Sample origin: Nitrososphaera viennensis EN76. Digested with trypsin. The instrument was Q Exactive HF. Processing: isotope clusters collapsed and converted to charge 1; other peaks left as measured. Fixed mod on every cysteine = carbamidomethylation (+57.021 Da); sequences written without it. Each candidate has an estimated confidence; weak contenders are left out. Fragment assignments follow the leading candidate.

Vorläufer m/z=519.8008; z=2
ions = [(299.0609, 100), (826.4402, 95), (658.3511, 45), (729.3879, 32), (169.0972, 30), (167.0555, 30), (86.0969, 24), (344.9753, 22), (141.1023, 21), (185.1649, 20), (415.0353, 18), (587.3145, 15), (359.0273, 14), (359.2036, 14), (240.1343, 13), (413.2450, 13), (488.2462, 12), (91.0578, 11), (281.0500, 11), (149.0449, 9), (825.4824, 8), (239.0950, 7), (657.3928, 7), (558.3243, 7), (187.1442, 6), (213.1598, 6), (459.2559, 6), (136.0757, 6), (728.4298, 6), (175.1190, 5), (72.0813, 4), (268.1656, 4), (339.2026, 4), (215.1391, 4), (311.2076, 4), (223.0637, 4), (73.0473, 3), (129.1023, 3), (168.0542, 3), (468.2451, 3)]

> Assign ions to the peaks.
ion	m/z
y1 +R	175.1190
y3 +PS	359.2036
y4 +E	488.2462
y5 +V	587.3145
y6 +A	658.3511
y7 +A	729.3879
y8 +P	826.4402
b2 +IV	213.1598
a2	185.1649
int PA-CO	141.1023
int PA	169.0972
int PAA	240.1343
int VPA	268.1656
int VPAA	339.2026
int PAAVE	468.2451
imm. V	72.0813
imm. L/I	86.0969

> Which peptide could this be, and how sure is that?
IVPAAVEPSR (99%)

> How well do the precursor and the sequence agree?
That is an error of +0.1 ppm, since the calculated m/z is 519.8007.

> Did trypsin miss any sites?
Count: 0.